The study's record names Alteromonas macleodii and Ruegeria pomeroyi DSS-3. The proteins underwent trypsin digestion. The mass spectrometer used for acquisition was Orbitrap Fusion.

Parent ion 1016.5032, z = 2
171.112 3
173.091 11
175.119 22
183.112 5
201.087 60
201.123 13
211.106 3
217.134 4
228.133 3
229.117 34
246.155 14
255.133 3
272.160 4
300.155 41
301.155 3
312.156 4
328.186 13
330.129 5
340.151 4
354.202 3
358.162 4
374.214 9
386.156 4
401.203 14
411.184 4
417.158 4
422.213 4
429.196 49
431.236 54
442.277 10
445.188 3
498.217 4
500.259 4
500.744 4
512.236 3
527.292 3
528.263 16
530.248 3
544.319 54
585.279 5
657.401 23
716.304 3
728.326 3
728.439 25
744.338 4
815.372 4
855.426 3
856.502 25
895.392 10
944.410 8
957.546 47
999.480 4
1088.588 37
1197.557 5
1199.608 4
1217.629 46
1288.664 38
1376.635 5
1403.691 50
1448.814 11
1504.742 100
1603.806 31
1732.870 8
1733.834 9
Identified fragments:
mz,ion
171.112,internal-LG
173.091,a(2)
175.119,y(1)
183.112,internal-VT-H2O
201.087,b(2)
201.123,internal-VT
211.106,internal-EV-H2O
229.117,internal-EV
246.155,y(2)
272.160,a(3)
300.155,b(3)
328.186,internal-VEV
340.151,internal-EVE-H2O
358.162,internal-EVE
374.214,y(3)
401.203,a(4)
411.184,b(4)-H2O
417.158,internal-TDAE
429.196,b(4)
431.236,y(4)
445.188,internal-EVTD
527.292,y(5)-NH3
528.263,b(5)
544.319,y(5)
657.401,y(6)
728.439,y(7)
744.338,b(7)
815.372,b(8)
856.502,y(8)
944.410,b(9)
957.546,y(9)
1088.588,y(10)
1199.608,y(11)-H2O
1217.629,y(11)
1288.664,y(12)
1403.691,y(13)
1504.742,y(14)
1603.806,y(15)
Top candidate: AEVEVTDAEMTQAILGQAR - 0.99
PTMs: none
Elemental formula: C84H142N24O32S
Theoretical neutral mass: 2030.9943 Da
Error: -1.2 ppm
Intensity explained: 87%
Cleavages seen: 17 of 18
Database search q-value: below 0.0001
Measured neutral mass: 2030.992 Da
Residues the ladder does not order: A1-E2